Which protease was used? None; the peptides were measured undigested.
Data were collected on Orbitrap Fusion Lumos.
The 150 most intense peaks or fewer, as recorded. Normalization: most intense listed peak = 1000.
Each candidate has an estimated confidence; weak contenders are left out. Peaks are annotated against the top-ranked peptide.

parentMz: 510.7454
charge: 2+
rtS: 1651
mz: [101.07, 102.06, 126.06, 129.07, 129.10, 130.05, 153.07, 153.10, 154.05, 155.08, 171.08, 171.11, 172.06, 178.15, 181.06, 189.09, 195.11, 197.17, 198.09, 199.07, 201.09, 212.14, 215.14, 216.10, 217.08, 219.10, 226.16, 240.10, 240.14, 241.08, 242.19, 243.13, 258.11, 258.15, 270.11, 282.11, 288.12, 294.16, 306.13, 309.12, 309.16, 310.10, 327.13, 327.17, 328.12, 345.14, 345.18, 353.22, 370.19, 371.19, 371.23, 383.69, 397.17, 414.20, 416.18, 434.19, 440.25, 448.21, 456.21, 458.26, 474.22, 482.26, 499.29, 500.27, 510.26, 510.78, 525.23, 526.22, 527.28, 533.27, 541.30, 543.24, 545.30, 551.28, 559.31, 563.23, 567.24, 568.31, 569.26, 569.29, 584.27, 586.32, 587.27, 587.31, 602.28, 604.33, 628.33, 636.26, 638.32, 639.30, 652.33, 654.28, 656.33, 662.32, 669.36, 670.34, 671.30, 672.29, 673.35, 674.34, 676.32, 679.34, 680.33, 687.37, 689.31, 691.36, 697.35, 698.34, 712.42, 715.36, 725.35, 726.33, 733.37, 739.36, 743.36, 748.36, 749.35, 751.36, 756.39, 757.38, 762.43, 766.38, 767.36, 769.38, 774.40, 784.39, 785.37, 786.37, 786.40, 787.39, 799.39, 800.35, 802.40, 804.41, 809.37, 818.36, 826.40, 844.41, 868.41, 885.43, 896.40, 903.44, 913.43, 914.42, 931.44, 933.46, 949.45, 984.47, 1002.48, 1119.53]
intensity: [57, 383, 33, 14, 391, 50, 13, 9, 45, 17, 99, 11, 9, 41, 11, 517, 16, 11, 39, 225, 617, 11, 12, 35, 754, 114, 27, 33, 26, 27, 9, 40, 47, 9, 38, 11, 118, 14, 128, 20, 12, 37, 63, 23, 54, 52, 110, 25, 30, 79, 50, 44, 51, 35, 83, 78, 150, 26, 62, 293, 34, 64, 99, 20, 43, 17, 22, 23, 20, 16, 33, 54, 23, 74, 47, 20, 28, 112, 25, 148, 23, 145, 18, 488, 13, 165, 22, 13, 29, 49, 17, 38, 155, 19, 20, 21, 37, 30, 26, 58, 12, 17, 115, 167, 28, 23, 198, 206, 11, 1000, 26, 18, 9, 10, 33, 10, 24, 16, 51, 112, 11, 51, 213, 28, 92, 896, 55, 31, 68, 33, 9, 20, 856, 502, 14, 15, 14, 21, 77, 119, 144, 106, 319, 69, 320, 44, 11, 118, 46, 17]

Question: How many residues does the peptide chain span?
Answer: Its length is 9 residues.

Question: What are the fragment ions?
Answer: 219.10 = y2 +EA; 306.13 = y3 +S; 434.19 = y4 +Q; 563.23 = y5 +E; 676.32 = y6 +L; 804.41 = y7 +K; 933.46 = y8 +E; 217.08 = b2 +SE; 345.18 = b3 +K; 458.26 = b4 +L; 587.31 = b5 +E; 294.16 = b5++; 715.36 = b6 +Q; 802.40 = b7 +S; 931.44 = b8 +E; 201.09 = y2-H2O; 288.12 = y3-H2O; 416.18 = y4-H2O; 786.40 = y7-H2O; 787.39 = y7-NH3; 199.07 = b2-H2O; 327.17 = b3-H2O; 440.25 = b4-H2O; 569.29 = b5-H2O; 697.35 = b6-H2O; 698.34 = b6-NH3; 784.39 = b7-H2O; 785.37 = b7-NH3; 913.43 = b8-H2O; 914.42 = b8-NH3; 189.09 = a2; 559.31 = a5; 687.37 = a6; 774.40 = a7; 903.44 = a8; 198.09 = int QS-H2O; 215.14 = int LE-CO; 216.10 = int QS; 240.10 = int EQ-H2O; 240.14 = int EK-H2O; 242.19 = int KL; 243.13 = int LE; 258.11 = int EQ; 258.15 = int EK; 327.13 = int EQS-H2O; 345.14 = int EQS; 353.22 = int EKL-H2O; 371.19 = int LEQ; 371.23 = int EKL; 499.29 = int KLEQ; 500.27 = int EKLE; 101.07 = Q immonium; 102.06 = E immonium; 786.37 = b7-NH3 M+1

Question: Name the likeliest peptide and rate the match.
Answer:
- SEKLEQSEA - near certain, 99%

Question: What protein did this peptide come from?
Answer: COP9 signalosome complex subunit 5 (COPS5, Q92905), residues 270 to 278.